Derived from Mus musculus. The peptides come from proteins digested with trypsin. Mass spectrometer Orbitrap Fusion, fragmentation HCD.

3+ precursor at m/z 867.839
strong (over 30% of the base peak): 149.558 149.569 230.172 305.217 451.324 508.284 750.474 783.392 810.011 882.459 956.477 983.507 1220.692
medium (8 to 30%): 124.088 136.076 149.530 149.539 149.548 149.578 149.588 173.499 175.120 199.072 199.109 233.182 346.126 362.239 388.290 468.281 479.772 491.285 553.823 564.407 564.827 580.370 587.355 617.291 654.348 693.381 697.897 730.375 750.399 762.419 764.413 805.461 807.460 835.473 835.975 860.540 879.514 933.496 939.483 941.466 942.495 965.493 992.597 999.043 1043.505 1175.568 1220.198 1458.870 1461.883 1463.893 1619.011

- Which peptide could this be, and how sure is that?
  (+304.21)-GEYEVTPPK(+304.21)LEGELK(+304.21), 0.99

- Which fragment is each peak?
  810.011 = y9++, 882.459 = b5, 983.507 = b6, 783.392 = b4, 451.324 = y1, 750.474 = y4, 305.217 = intact tag, 992.597 = y6, 1619.011 = y9, 654.348 = b3, 491.285 = b2, 564.407 = y2, 879.514 = y5, 965.493 = b6-H2O, 136.076 = Y immonium, 860.540 = y10++, 805.461 = b9++, 362.239 = b1
Probable second peptide in the scan: (+304.21)-TSEAGPDK(+304.21)ETASTLVQEASPELSPEER, 4+, precursor 867.45. Ions: 175.120 = y1, 617.291 = y5, 693.381 = b4, 730.375 = y6, 750.399 = b5, 956.477 = y8, 1043.505 = y9